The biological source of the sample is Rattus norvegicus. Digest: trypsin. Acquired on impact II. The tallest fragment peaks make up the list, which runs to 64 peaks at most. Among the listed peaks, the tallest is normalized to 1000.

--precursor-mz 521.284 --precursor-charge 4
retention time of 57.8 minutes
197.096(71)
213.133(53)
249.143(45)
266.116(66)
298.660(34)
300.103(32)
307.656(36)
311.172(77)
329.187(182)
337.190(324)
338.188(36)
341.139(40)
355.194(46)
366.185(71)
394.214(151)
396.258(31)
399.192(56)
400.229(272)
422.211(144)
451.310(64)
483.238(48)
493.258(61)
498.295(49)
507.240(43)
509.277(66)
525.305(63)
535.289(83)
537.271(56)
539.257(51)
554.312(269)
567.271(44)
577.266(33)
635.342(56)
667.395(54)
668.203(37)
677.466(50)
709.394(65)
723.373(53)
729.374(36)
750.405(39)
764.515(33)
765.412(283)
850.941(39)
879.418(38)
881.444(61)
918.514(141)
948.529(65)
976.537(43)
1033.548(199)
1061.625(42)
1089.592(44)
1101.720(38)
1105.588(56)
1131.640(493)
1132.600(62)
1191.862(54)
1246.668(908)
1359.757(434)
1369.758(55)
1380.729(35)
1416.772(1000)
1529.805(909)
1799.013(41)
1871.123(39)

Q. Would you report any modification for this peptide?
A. Yes, the peptide is modified: oxidation on P7.

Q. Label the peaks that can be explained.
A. 329.187 (y3), 400.229 (y4), 249.143 (y5^2), 554.312 (y6), 667.395 (y7), 918.514 (y10), 1131.640 (y12), 1246.668 (y13), 1359.757 (y14), 1416.772 (y15), 1529.805 (y16), 765.412 (y16^2), 1799.013 (y19), 948.529 (y20^2), 723.373 (b8), 537.271 (y6-17), 266.116 (b3-18), 422.211 (b5-18), 535.289 (b6-18), 311.172 (internal GPVG)

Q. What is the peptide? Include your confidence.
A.
* EGPVGLP(ox)GIDGRPGPIGPAGPR - 0.85

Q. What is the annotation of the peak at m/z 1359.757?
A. The ion observed at m/z 1359.757 is y14. It represents the last 14 residues (IDGRPGPIGPAGPR), charge 1+.

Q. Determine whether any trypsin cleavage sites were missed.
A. None present.